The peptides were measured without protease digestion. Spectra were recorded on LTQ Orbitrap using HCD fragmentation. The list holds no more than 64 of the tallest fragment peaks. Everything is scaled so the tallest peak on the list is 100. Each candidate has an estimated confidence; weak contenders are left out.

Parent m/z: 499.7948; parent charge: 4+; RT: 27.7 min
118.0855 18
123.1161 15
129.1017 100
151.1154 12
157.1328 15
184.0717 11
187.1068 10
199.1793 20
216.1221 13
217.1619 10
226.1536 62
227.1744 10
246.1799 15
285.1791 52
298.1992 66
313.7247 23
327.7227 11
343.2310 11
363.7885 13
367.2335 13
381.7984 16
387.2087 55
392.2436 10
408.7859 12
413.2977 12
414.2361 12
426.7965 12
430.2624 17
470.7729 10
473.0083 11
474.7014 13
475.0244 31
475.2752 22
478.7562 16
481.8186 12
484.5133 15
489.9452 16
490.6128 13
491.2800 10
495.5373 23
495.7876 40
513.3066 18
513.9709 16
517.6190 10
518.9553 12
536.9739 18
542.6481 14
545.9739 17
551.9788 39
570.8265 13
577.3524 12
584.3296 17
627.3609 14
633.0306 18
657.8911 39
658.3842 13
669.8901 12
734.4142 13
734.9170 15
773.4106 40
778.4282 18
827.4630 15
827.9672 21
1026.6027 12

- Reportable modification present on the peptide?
  Nope.

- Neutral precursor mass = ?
  1995.150 Da, i.e. (m/z − 1.00728) × 4.

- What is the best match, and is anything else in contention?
  1. RKKQIEELKGQEVSPKV (confidence 99%)

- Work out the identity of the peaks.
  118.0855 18 y1
123.1161 15 n/a
129.1017 100 n/a
151.1154 12 n/a
157.1328 15 n/a
184.0717 11 n/a
187.1068 10 n/a
199.1793 20 n/a
216.1221 13 n/a
217.1619 10 n/a
226.1536 62 n/a
227.1744 10 n/a
246.1799 15 y2
285.1791 52 n/a
298.1992 66 n/a
313.7247 23 n/a
327.7227 11 b5++
343.2310 11 y3
363.7885 13 n/a
367.2335 13 n/a
381.7984 16 n/a
387.2087 55 n/a
392.2436 10 b6++
408.7859 12 n/a
413.2977 12 b3
414.2361 12 n/a
426.7965 12 n/a
430.2624 17 y4
470.7729 10 n/a
473.0083 11 n/a
474.7014 13 n/a
475.0244 31 n/a
475.2752 22 n/a
478.7562 16 n/a
481.8186 12 n/a
484.5133 15 n/a
489.9452 16 b12+++
490.6128 13 n/a
491.2800 10 n/a
495.5373 23 p-NH3++++
495.7876 40 p-NH3++++ 13C
513.3066 18 b8++
513.9709 16 n/a
517.6190 10 n/a
518.9553 12 n/a
536.9739 18 n/a
542.6481 14 n/a
545.9739 17 n/a
551.9788 39 b14+++
570.8265 13 n/a
577.3524 12 b9++
584.3296 17 b15+++
627.3609 14 n/a
633.0306 18 n/a
657.8911 39 n/a
658.3842 13 n/a
669.8901 12 b11++
734.4142 13 b12++
734.9170 15 b12++ 13C
773.4106 40 n/a
778.4282 18 n/a
827.4630 15 b14++
827.9672 21 b14++ 13C
1026.6027 12 n/a

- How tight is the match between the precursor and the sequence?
  The expected m/z is 499.7942, making the error +1.2 ppm.

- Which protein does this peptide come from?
  Ubiquitin carboxyl-terminal hydrolase isozyme L1 (UCHL1, P09936), residues 63 to 79.

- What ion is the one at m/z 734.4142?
  The peak at m/z 734.4142 belongs to b12++, i.e. the first 12 residues (RKKQIEELKGQE), charge 2+.